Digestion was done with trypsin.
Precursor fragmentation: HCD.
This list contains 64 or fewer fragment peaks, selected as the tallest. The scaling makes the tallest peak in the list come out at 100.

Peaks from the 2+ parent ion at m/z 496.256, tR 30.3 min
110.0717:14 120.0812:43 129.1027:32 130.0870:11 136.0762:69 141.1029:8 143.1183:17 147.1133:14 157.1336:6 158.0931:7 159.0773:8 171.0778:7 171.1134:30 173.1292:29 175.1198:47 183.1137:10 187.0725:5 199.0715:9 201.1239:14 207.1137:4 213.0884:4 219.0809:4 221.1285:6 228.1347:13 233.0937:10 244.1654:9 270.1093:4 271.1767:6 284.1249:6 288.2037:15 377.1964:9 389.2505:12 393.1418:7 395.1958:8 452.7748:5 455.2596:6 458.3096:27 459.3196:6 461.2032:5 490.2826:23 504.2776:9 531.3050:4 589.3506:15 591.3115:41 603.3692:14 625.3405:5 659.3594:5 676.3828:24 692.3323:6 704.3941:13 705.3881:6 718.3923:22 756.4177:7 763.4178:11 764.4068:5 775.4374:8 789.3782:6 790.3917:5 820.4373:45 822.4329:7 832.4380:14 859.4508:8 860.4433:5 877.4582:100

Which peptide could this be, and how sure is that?
1. ESALSDLTR - high, 98%

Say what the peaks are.
175.1198 = y1, 389.2505 = y3, 504.2776 = y4, 591.3115 = y5, 704.3941 = y6, 775.4374 = y7, 158.0931 = y1-NH3, 199.0715 = b2-H2O, 270.1093 = b3-H2O

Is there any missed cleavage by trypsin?
None were missed.

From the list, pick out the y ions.
y1, y3, y4, y5, y6 and y7.